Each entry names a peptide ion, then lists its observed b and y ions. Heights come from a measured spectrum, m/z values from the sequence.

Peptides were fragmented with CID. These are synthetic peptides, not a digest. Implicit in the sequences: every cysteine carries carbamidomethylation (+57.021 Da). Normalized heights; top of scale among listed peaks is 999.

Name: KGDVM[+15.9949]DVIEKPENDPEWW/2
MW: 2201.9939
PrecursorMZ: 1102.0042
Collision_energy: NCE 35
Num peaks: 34
391.176 150 y2
400.219 20 b4
547.254 30 b5
617.272 659 y4
662.281 150 b6
665.291 20 y10 2+
679.337 40 b12 2+
732.299 40 y5
736.359 20 b13 2+
761.350 250 b7
793.872 100 b14 2+
828.881 10 y13 2+
842.398 10 b15 2+
846.342 50 y6
874.434 280 b8
906.920 220 b16 2+
975.384 20 y7
999.959 549 b17 2+
1003.477 320 b9
1009.446 30 y16 2+
1037.957 60 y17 2+
1072.437 719 y8
1131.571 440 b10
1200.532 320 y9
1329.575 200 y10
1357.667 80 b12
1442.659 220 y11
1471.710 60 b13
1541.727 170 y12
1586.737 999 b14
1656.754 40 y13
1803.789 20 y14
1812.832 20 b16
1902.858 40 y15

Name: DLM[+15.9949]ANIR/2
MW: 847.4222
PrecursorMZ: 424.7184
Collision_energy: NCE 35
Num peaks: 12
175.119 70 y1
229.118 230 b2
288.203 80 y2
310.663 390 y5 2+
367.205 160 y6 2+
376.154 230 b3
402.246 200 y3
447.191 60 b4
473.283 799 y4
561.234 30 b5
620.318 999 y5
674.318 60 b6

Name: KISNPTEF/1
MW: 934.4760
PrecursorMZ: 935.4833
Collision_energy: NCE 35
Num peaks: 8
329.218 30 b3
443.261 80 b4
493.229 320 y4
540.314 20 b5
607.272 80 y5
641.362 60 b6
770.404 999 b7
807.388 20 y7

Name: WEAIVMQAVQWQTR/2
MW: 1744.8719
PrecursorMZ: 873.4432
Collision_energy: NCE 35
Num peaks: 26
276.167 90 y2
316.129 120 b2
387.166 230 b3
404.225 260 y3
500.250 130 b4
574.287 20 y9 2+
590.305 999 y4
599.319 200 b5
715.882 40 y12 2+
718.363 919 y5
730.359 150 b6
780.404 20 y13 2+
817.432 559 y6
858.418 210 b7
888.469 509 y7
929.455 260 b8
1016.527 490 y8
1028.523 430 b9
1147.568 809 y9
1156.582 569 b10
1246.636 639 y10
1342.661 250 b11
1359.720 100 y11
1430.757 110 y12
1470.720 150 b12
1571.767 80 b13

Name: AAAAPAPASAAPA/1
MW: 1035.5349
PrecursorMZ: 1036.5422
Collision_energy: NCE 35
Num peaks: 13
382.208 30 b5
453.246 30 b6
550.298 20 b7
584.304 130 y7
621.336 20 b8
708.367 70 b9
752.394 260 y9
779.405 290 b10
823.431 90 y10
850.442 999 b11
894.468 60 y11
947.495 130 b12
965.505 20 y12

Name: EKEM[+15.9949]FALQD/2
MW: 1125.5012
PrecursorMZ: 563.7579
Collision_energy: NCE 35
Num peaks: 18
258.145 40 b2
262.103 360 y2
341.149 20 b5 2+
375.187 330 y3
376.668 80 b6 2+
387.187 50 b3
433.210 140 b7 2+
446.225 240 y4
497.239 999 b8 2+
499.237 90 y8 2+
534.223 170 b4
593.293 230 y5
681.291 180 b5
740.328 70 y6
752.328 190 b6
865.412 410 b7
869.371 140 y7
993.471 40 b8

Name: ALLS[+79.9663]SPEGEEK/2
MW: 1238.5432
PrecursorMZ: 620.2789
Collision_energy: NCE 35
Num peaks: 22
185.128 160 b2
276.155 250 y2
296.135 60 y5 2+
298.213 190 b3
388.177 30 y7 2+
405.198 40 y3
462.219 240 y4
465.211 50 b4
471.676 70 y8 2+
528.218 999 y9 2+
552.243 130 b5
584.760 250 y10 2+
591.262 320 y5
649.296 20 b6
688.315 450 y6
775.347 270 y7
778.338 90 b7
835.360 20 b8
942.345 559 y8
964.402 140 b9
1055.429 280 y9
1093.445 90 b10

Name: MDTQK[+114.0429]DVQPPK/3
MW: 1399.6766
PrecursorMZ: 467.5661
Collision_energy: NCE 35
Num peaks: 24
147.113 60 y1
171.113 30 y3 2+
235.142 90 y4 2+
244.166 130 y2
247.075 200 b2
284.676 70 y5 2+
341.218 999 y3
342.190 290 y6 2+
348.122 360 b3
359.663 160 b5 2+
417.177 250 b6 2+
476.181 130 b4
527.288 140 y8 2+
530.740 420 b8 2+
568.345 260 y5
577.812 669 y9 2+
579.266 130 b9 2+
627.793 180 b10 2+
635.325 689 y10 2+
683.372 260 y6
718.319 50 b5
833.346 70 b6
925.510 10 y7
932.414 20 b7

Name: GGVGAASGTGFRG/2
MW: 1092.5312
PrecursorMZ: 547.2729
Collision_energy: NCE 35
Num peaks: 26
214.119 40 b3
232.140 50 y2
271.140 50 b4
297.653 60 y6 2+
341.169 20 y7 2+
342.177 270 b5
376.688 10 y8 2+
379.209 80 y3
412.206 10 y9 2+
413.214 410 b6
436.230 310 y4
440.717 160 y10 2+
490.251 350 y11 2+
500.246 460 b7
509.757 440 b12 2+
518.762 30 y12 2+
537.278 240 y5
557.268 30 b8
594.299 819 y6
658.315 90 b9
681.331 999 y7
715.337 30 b10
752.369 769 y8
823.406 160 y9
862.405 60 b11
880.427 300 y10

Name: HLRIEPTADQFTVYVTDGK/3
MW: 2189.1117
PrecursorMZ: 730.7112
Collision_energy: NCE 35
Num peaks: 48
251.150 30 b2
260.142 10 y5 2+
319.161 60 y3
325.193 50 b5 2+
341.674 10 y6 2+
373.719 40 b6 2+
391.208 20 y7 2+
407.251 30 b3
420.209 190 y4
424.243 110 b7 2+
441.732 20 y8 2+
459.761 230 b8 2+
515.266 50 y9 2+
517.275 529 b9 2+
519.277 240 y5
520.335 70 b4
579.295 30 y10 2+
581.304 739 b10 2+
636.809 50 y11 2+
649.378 250 b5
654.838 999 b11 2+
672.328 20 y12 2+
682.341 809 y6
705.362 480 b12 2+
722.851 110 y13 2+
746.431 500 b6
754.896 450 b13 2+
771.378 180 y14 2+
781.409 390 y7
835.899 10 y15 2+
836.428 340 b14 2+
847.478 60 b7
882.457 799 y8
885.962 350 b15 2+
892.441 20 y16 2+
918.516 170 b8
936.486 170 b16 2+
970.492 90 y17 2+
994.000 260 b17 2+
1022.510 40 b18 2+
1027.034 90 y18 2+
1029.525 490 y9
1033.542 170 b9
1157.584 120 y10
1161.601 80 b10
1272.611 70 y11
1308.670 20 b11
1343.648 20 y12

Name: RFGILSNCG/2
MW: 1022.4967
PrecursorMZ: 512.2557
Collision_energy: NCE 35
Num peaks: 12
236.070 150 y2
304.177 20 b2
350.113 90 y3
361.198 20 b3
394.724 50 b7 2+
437.145 270 y4
474.282 999 b4
550.229 200 y5
587.366 480 b5
674.398 250 b6
720.334 20 y7
788.441 200 b7

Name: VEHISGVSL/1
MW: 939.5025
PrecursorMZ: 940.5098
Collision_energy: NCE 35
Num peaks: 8
366.177 80 b3
479.261 140 b4
566.293 40 b5
575.340 30 y6
623.315 160 b6
712.399 150 y7
722.383 999 b7
809.415 250 b8

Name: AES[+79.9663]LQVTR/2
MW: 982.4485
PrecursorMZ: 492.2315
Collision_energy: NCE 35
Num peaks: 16
175.119 140 y1
201.087 450 b2
252.150 70 y4 2+
276.167 739 y2
308.692 10 y5 2+
368.085 160 b3
375.235 999 y3
392.192 10 y6 2+
456.713 110 y7 2+
481.169 30 b4
503.294 979 y4
609.228 250 b5
616.378 290 y5
708.296 110 b6
783.376 719 y6
809.344 40 b7